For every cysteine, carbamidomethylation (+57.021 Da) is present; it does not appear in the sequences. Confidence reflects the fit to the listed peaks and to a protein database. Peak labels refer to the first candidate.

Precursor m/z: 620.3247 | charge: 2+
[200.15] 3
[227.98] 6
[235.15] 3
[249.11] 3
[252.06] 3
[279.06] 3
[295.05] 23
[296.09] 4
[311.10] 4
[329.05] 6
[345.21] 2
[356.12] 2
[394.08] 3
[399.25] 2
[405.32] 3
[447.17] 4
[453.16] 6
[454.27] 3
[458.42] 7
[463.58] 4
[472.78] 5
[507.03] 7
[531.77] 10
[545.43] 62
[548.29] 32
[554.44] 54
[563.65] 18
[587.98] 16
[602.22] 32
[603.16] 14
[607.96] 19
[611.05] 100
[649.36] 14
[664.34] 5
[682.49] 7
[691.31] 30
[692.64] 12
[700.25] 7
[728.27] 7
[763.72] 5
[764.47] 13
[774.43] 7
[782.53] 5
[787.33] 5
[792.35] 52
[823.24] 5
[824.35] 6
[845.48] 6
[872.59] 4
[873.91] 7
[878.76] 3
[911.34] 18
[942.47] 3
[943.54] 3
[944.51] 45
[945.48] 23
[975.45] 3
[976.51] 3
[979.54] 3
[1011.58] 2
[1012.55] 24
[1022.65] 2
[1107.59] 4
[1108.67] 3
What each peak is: 200.15 a2; 295.05 y2; 311.10 b3-H2O; 329.05 b3; 453.16 y4; 554.44 y10-H2O²⁺; 563.65 y10²⁺; 611.05 prec-H2O²⁺; 649.36 y6; 764.47 y7; 787.33 b7; 911.34 y8; 1012.55 y9; 1107.59 y10-H2O
Suggested sequence: NLTFDPVSANR(+6) - secure, 99%
Modifications: a heavy SILAC label on R11; Chemical formula: C47[13C]6H84N16O18; Theoretical neutral mass: 1238.6351 Da; Error: -0.2 ppm; Intensity explained: 37%; Cleavages seen: 7 of 10; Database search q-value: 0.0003; Observed mass: 1238.635 Da; Order taken from the database: P6-V7, S8-A9, N10-R11

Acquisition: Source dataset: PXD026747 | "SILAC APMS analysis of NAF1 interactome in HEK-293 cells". Taxon: Homo sapiens. Sample conditions: strain: Flp-In T-REx 293; material: cells; time: 3 h induction. Cleaved with trypsin. Spectrometer: LTQ Orbitrap Elite. Fragment masses are of low resolution, good to about 0.5 m/z.